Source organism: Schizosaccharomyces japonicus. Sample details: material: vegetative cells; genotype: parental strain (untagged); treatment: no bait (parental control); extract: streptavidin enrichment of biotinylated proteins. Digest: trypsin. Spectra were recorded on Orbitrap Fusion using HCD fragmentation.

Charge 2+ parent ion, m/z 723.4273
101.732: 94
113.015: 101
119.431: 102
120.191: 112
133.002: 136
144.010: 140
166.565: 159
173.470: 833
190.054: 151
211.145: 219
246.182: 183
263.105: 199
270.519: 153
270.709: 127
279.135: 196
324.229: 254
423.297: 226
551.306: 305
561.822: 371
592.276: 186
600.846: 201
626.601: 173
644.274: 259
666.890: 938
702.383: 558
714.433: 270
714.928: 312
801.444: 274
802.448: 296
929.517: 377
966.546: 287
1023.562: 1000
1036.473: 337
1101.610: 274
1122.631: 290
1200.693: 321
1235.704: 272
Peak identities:
- 211.145: b2
- 246.182: y2
- 324.229: b3
- 423.297: b4
- 551.306: b12^2
- 561.822: y12^2
- 600.846: b13^2
- 666.890: y14^2
- 714.433: precursor-H2O^2
- 714.928: precursor-NH3^2
- 966.546: y10
- 1023.562: y11
- 1101.610: b12
- 1122.631: y12
- 1200.693: b13
- 1235.704: y13
Sequence: LPLVGGHEGAGIVVK
Probability: 0.99
Mods: none
Precursor mass error: -0.1 ppm
Backbone bonds with an ion: 7 of 14
Protein match: alcohol dehydrogenase (SJAG_01414, B6K422)
Position in protein: 63-77
Protein's organism: Schizosaccharomyces japonicus
Observed mass: 1444.840 Da